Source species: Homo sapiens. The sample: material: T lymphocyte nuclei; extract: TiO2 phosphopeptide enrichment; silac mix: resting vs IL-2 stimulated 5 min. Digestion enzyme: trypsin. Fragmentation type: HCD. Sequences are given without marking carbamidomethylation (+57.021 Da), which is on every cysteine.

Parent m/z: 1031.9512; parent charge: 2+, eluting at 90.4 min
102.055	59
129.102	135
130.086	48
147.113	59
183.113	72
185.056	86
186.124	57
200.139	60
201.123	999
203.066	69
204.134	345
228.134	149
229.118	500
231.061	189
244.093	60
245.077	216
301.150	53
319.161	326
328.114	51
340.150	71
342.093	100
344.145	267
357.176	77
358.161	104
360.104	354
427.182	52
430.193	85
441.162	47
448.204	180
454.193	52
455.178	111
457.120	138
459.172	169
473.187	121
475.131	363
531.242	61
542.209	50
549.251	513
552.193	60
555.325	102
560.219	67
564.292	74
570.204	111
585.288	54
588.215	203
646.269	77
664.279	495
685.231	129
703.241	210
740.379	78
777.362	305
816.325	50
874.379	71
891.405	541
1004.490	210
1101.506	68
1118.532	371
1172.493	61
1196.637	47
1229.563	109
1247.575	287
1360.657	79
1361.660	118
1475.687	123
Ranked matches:
1) DLDDEDLENLNLDTEDGK (99%)
Modifications: none | Chemical formula: C83H131N21O40 | Calculated mass: 2061.8862 Da | Precursor mass error: +0.8 ppm | Bonds covered: 16 of 17 | From protein: Histone-lysine N-methyltransferase 2C (KMT2C, Q8NEZ4) | Location: 2711-2728 | Organism: Homo sapiens | Stretches of unproven order: D1-L2
Interpreted peaks: 102.055 -> imm(E), 129.102 -> y1-H2O+, 130.086 -> y1-NH3+, 147.113 -> y1+, 186.124 -> y2-H2O+, 200.139 -> int. NL-CO, 201.123 -> a2+, 203.066 -> int. DD-CO, 204.134 -> y2+, 228.134 -> int. NL, 229.118 -> b2+, 231.061 -> int. DD, 244.093 -> int. EN, 245.077 -> int. DE, 301.150 -> y3-H2O+, 319.161 -> y3+, 340.150 -> int. EDL-H2O, 342.093 -> int. DDE-H2O, 344.145 -> b3+, 357.176 -> int. LEN, 358.161 -> int. EDL, 360.104 -> int. DDE, 430.193 -> y4-H2O+, 441.162 -> b4-H2O+, 448.204 -> y4+, 459.172 -> b4+, 473.187 -> int. LDDE, 475.131 -> int. DDED, 531.242 -> y5-H2O+, 549.251 -> y5+, 560.219 -> a5+, 570.204 -> b5-H2O+, 588.215 -> b5+, 646.269 -> y6-H2O+, 664.279 -> y6+, 685.231 -> b6-H2O+, 703.241 -> b6+, 777.362 -> y7+, 816.325 -> b7+, 874.379 -> y8-NH3+, 891.405 -> y8+, 1004.490 -> y9+, 1101.506 -> y10-NH3+, 1118.532 -> y10+, 1172.493 -> b10+, 1229.563 -> y11-H2O+, 1247.575 -> y11+, 1360.657 -> y12+, 1361.660 -> y12+ 13C, 1475.687 -> y13+